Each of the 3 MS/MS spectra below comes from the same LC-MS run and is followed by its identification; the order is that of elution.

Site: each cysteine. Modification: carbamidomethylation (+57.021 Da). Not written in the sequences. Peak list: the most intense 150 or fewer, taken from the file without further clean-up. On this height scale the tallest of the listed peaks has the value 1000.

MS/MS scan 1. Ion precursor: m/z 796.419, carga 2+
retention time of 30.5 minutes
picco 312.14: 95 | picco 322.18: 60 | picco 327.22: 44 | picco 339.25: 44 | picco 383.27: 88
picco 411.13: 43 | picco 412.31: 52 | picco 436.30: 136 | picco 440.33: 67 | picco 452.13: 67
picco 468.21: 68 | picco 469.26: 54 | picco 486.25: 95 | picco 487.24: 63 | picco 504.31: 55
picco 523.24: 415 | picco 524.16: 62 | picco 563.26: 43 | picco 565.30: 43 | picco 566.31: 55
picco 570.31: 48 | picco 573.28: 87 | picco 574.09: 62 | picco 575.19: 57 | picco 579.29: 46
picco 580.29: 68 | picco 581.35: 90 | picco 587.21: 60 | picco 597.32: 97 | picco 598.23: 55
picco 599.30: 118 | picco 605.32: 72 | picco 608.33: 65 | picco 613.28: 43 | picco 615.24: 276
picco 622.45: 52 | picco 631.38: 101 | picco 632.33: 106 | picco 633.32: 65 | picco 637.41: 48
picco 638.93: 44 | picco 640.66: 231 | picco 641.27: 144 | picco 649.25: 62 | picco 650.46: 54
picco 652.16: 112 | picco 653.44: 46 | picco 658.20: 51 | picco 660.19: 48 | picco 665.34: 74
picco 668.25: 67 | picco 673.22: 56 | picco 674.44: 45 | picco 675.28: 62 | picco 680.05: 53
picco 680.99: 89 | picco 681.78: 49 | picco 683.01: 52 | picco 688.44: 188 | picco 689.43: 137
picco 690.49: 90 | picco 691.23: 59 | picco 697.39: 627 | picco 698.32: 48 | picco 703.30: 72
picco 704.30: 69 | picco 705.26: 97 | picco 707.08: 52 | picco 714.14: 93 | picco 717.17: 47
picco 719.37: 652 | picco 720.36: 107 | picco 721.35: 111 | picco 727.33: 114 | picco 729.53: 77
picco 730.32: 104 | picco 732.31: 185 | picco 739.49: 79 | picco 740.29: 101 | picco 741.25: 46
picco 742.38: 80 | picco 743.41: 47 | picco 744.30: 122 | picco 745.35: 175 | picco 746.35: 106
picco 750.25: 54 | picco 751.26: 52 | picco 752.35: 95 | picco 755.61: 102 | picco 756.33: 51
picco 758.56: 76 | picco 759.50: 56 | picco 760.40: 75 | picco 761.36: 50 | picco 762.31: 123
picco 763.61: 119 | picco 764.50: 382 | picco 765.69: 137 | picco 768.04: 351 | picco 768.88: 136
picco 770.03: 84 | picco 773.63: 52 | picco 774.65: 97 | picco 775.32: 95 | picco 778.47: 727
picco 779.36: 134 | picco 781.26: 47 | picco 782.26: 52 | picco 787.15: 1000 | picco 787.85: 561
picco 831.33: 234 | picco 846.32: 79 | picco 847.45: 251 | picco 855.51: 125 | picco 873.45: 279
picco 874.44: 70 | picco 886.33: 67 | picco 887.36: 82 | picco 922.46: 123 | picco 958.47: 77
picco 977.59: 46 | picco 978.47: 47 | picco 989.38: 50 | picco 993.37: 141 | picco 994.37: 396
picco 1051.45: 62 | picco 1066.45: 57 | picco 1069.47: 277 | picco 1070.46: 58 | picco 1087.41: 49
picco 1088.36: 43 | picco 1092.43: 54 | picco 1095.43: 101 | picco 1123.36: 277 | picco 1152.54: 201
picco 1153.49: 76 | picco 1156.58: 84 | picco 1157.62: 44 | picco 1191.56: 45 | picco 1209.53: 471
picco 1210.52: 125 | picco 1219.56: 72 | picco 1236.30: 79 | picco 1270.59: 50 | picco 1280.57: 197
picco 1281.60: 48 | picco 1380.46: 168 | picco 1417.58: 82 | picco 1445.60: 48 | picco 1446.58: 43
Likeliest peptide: VVIAGGTM[+15.9949]QPVSNFR [99%]
Neutral mass: 1590.823 Da
Annotation: 787.15 -> precursor-H2O^2; 719.37 -> y6; 697.39 -> y13^2; 1209.53 -> y11; 523.24 -> y4; 994.37 -> y8; 873.45 -> b9; 1069.47 -> b11; 847.45 -> y7; 1152.54 -> y10; 1280.57 -> y12; 745.35 -> b8; 436.30 -> y3; 855.51 -> b9-H2O; 1210.52 -> y11+i; 727.33 -> b8-H2O; 720.36 -> y6+i; 746.35 -> b8+i; 1095.43 -> y9; 312.14 -> b3; 383.27 -> b4; 1156.58 -> b12; 1417.58 -> b14; 1153.49 -> y10+i; 874.44 -> b9+i; 580.29 -> b7-H2O; 440.33 -> b5; 1051.45 -> b11-H2O; 524.16 -> y4+i; 322.18 -> y2; 1070.46 -> b11+i; 412.31 -> a5; 622.45 -> y5; 1270.59 -> b13; 1281.60 -> y12+i; 1191.56 -> y11-H2O; 1157.62 -> b12+i

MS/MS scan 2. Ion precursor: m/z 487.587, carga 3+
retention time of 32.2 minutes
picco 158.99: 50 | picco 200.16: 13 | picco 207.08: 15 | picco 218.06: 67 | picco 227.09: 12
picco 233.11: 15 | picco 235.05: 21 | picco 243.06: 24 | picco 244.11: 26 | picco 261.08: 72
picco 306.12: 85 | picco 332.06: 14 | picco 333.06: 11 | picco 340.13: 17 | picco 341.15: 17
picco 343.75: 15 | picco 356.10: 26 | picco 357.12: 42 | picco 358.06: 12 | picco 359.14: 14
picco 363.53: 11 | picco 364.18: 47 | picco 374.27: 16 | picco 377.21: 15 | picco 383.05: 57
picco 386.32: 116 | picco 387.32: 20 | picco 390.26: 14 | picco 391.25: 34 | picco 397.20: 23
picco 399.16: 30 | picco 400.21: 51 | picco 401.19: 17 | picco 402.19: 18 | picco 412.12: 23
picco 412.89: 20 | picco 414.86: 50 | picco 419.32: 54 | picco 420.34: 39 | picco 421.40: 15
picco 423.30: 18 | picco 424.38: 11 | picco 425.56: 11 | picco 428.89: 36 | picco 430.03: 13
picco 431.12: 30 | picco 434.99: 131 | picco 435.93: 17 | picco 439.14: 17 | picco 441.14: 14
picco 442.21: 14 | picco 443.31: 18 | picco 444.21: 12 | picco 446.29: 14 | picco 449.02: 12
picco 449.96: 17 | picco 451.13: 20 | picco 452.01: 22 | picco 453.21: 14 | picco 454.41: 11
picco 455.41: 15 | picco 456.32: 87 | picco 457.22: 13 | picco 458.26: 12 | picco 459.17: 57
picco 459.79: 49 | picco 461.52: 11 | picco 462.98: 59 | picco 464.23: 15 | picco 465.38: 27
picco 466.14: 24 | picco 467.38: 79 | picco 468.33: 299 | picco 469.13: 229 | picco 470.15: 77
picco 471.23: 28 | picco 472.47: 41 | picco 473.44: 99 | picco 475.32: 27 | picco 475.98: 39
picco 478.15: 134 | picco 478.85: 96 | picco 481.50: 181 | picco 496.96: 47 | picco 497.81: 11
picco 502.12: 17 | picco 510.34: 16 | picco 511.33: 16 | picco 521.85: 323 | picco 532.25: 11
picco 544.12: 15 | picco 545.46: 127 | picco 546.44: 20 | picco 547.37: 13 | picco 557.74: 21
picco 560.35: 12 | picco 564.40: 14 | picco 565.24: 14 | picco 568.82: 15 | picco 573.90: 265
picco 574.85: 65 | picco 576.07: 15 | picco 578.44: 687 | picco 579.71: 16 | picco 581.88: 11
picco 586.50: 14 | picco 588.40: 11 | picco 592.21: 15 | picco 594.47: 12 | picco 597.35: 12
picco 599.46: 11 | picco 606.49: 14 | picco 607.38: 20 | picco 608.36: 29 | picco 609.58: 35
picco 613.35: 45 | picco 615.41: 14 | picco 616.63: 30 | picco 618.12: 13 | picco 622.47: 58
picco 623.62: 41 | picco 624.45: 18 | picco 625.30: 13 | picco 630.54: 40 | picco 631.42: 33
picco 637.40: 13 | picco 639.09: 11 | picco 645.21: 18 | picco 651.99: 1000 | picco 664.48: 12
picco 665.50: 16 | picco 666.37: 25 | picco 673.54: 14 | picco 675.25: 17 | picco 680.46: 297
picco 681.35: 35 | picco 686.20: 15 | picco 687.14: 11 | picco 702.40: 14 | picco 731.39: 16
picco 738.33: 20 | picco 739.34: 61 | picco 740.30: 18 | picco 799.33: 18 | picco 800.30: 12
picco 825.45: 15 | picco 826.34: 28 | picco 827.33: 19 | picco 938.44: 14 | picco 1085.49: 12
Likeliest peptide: TGFLMSSYKVEAK [99%]
Neutral mass: 1459.739 Da
Annotation: 651.99 -> y11^2; 578.44 -> y10^2; 521.85 -> y9^2; 680.46 -> y12^2; 481.50 -> precursor-H2O^3; 434.99 -> y11^3 or b8-H2O^2; 386.32 -> y10^3; 456.32 -> y8^2; 306.12 -> b3; 218.06 -> y2; 622.47 -> b11^2; 419.32 -> b4; 158.99 -> b2; 557.74 -> b10^2

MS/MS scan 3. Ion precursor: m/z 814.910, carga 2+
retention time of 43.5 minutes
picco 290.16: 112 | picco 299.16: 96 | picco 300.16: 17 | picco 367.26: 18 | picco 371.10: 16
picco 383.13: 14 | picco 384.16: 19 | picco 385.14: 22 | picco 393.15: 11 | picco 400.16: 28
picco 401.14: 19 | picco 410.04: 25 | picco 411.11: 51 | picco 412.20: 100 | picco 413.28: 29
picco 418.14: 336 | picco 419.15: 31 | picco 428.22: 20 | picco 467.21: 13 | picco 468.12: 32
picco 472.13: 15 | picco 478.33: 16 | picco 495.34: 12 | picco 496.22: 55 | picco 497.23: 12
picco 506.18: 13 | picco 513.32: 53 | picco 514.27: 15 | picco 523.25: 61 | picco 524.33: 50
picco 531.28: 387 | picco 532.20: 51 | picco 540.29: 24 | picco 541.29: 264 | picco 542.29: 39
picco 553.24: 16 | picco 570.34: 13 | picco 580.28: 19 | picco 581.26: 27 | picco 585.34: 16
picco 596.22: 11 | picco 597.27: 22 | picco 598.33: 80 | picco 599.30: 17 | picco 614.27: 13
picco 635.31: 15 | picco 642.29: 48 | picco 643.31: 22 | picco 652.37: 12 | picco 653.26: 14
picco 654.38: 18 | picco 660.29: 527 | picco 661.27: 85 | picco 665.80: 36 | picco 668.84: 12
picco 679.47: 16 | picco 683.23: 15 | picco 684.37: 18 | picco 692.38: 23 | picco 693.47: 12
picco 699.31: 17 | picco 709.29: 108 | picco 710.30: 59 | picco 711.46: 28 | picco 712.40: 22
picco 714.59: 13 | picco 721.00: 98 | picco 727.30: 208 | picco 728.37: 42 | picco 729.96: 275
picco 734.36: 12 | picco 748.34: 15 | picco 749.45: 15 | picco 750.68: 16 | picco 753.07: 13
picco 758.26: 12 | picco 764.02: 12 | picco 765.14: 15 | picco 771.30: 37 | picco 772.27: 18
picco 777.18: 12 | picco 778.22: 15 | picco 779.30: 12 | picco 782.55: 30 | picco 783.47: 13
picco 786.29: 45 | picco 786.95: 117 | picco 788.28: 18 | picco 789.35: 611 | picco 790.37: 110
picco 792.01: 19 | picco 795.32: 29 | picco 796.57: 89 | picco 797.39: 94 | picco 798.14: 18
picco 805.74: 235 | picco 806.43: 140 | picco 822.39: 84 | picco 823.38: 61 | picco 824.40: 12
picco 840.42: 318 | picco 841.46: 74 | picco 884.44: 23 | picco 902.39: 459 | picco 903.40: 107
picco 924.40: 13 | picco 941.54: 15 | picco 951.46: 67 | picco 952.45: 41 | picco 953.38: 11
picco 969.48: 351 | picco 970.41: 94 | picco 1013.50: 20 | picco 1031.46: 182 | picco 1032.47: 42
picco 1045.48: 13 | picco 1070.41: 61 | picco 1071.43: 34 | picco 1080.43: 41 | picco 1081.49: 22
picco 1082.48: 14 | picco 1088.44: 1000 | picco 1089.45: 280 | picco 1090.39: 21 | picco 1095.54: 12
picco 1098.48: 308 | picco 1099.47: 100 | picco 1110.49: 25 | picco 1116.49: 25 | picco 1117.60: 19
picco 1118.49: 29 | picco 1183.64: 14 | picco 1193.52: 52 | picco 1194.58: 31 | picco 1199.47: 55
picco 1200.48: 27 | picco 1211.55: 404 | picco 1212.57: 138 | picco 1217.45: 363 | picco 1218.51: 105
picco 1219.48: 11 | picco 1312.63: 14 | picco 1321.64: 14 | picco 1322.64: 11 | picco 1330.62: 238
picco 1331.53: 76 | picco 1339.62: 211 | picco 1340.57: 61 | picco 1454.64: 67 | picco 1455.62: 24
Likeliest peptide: GLQLEGELEELRQD [98%]
Neutral mass: 1627.805 Da
Annotation: 1088.44 -> y9; 789.35 -> y6; 660.29 -> y5; 902.39 -> y7; 1211.55 -> b11; 531.28 -> y4; 1217.45 -> y10; 969.48 -> b9; 418.14 -> y3; 840.42 -> b8; 1098.48 -> b10; 1089.45 -> y9+i; 729.96 -> y12^2; 541.29 -> b5; 1330.62 -> y11; 805.74 -> precursor-H2O^2; 727.30 -> b7; 1031.46 -> y8; 1212.57 -> b11+i; 790.37 -> y6+i; 709.29 -> b7-H2O; 903.40 -> y7+i; 1218.51 -> y10+i; 1099.47 -> b10+i; 412.20 -> b4; 721.00 -> y12-H2O^2; 299.16 -> b3; 970.41 -> b9+i; 661.27 -> y5+i; 822.39 -> b8-H2O; 598.33 -> b6; 1331.53 -> y11+i; 841.46 -> b8+i; 951.46 -> b9-H2O; 523.25 -> b5-H2O; 1199.47 -> y10-H2O; 1193.52 -> b11-H2O; 532.20 -> y4+i; 642.29 -> y5-H2O; 1032.47 -> y8+i; 728.37 -> b7+i; 1080.43 -> b10-H2O; 542.29 -> b5+i; 771.30 -> y6-H2O; 665.80 -> y11^2; 419.15 -> y3+i; 413.28 -> b4+i; 400.16 -> y3-H2O; 581.26 -> b6-NH3; 884.44 -> y7-H2O; 1013.50 -> y8-H2O; 599.30 -> b6+i

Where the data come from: Sample conditions: run type: standard; material: synthetic tryptic peptide pool. Fragmentation was carried out by CID, with Orbitrap Fusion ETD as the instrument. Fragment m/z values are accurate only to about 0.5. Material: synthetic peptides.